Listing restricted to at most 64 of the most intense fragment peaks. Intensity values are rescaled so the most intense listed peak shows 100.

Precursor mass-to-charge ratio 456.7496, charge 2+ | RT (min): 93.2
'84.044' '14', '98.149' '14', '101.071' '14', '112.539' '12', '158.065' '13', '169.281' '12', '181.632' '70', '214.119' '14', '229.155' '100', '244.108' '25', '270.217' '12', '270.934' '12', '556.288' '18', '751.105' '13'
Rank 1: WGVNVQPL
Estimated confidence: 75%
Close rivals: anything else (confidence 25%)
Neutral mass: 911.485 Da
Fragment annotation: 229.155 -> y2 | 244.108 -> b2 | 556.288 -> b5 | 84.044 -> Imm-Q-NH3 | 101.071 -> Imm-Q | 214.119 -> int VN

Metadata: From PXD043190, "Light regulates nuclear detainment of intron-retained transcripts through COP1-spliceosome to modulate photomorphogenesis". The sample comes from Arabidopsis thaliana. Proteins were cut into peptides with trypsin. Instrument used: Orbitrap Fusion. Fragmentation used: HCD.